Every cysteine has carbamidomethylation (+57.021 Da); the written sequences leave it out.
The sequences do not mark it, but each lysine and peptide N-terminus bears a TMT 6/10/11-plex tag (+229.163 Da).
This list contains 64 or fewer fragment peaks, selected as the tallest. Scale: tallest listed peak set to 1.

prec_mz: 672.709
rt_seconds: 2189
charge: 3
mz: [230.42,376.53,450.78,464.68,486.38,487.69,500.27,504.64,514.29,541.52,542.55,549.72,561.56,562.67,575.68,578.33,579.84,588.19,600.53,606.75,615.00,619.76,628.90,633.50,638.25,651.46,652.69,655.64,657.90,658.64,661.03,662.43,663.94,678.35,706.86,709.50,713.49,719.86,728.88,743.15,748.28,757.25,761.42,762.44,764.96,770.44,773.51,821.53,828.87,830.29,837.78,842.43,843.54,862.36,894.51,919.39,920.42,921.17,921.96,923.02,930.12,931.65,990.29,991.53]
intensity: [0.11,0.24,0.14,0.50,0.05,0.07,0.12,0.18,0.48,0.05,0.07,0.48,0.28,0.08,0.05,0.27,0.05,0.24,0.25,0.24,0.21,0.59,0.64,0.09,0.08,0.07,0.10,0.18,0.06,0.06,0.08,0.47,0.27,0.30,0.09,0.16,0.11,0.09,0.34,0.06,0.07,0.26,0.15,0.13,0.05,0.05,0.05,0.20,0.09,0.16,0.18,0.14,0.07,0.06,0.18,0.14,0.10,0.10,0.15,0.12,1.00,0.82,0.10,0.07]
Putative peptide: LQELEQQREEQK (high)
Mods: only the fixed ones
Monoisotopic mass: 2015.1053 Da
Intensity explained: 18%
Protein's organism: Homo sapiens
Explained peaks:
376.53: y1
504.64: y2
549.72: b7 2+
588.19: y7 2+
600.53: b3
633.50: y3
652.69: y8 2+
713.49: b4
748.28: b10-H2O 2+
757.25: b10 2+
773.51: y10 2+
837.78: y11 2+

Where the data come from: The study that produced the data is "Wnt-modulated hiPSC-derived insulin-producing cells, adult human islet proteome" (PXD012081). The material is from Homo sapiens. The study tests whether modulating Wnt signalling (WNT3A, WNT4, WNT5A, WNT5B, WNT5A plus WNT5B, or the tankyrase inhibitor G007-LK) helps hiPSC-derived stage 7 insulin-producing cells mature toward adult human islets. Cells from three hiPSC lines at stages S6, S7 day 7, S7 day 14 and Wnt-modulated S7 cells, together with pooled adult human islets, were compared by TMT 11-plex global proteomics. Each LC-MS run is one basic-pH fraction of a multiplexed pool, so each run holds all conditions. Sample details: run type: fraction series; material: hiPSC-derived pancreatic endocrine cells and adult pancreatic islets (mixed in TMT pool); extract: basic pH reversed-phase peptide fraction. Enzymatic digestion was performed using trypsin. The fragmentation method was CID, and the measurements were made on Orbitrap Fusion. Fragment m/z values are accurate only to about 0.5.